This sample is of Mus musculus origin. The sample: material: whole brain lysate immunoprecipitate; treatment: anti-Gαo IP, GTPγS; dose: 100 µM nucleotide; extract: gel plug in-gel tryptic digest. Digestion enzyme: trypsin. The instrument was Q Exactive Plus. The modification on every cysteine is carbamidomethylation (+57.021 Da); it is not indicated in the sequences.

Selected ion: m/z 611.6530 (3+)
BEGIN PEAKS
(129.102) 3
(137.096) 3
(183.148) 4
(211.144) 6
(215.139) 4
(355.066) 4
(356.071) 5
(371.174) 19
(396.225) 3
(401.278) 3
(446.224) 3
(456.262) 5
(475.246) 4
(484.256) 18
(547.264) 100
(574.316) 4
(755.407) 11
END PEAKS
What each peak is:
mz,ion
475.25,y4
574.32,y5
211.14,b2
396.23,b4
755.41,b7
129.10,y1-H2O
183.15,a2
Possible peptides: {"IPNAPYVLEDFVDNVK": "90%"}
Mods: none
Chemical formula: C85H129N19O26
Precursor error: +0.8 ppm
Intensity explained: 18%
Cleavages seen: 5 of 15
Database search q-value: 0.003
Measured neutral mass: 1831.937 Da
Order taken from the database: I1-P2, N3-A4, P5-V7, L8-F11, D13-K16